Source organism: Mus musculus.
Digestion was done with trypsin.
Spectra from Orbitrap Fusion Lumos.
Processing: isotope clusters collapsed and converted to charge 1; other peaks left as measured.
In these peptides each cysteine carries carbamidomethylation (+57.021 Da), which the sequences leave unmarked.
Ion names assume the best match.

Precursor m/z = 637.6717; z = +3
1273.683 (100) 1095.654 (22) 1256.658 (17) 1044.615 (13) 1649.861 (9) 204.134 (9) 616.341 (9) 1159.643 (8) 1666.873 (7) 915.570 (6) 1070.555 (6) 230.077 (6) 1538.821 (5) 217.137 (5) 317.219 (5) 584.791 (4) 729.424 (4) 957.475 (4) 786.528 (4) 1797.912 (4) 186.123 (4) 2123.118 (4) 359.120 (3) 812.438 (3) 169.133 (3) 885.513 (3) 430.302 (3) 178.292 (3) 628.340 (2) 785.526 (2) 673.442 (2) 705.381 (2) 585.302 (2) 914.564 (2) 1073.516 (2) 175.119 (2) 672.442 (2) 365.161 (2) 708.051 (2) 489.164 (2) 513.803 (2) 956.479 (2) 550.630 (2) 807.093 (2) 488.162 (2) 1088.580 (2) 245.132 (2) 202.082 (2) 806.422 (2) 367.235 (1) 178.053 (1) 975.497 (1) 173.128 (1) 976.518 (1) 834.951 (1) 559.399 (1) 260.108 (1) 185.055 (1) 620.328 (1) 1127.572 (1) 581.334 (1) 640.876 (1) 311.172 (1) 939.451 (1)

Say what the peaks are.
175.119 y1 +R, 616.341 y5, 729.424 y6 +L, 885.513 y7 +K(fo), 1095.654 y9 +PL, 640.876 y11^2+ +GQ, 1538.821 y13 +EE, 1666.873 y14 +Q, 1797.912 y15 +M, 245.132 b2 +IM, 1649.861 y14-NH3, 217.137 a2, 367.235 internal-PLK(fo)

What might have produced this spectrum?
IMQEEGQPLK(fo)LPDTKR
Confidence: 90%

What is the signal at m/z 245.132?
m/z 245.132 corresponds to b2, i.e. the first 2 residues (IM), charge 1+.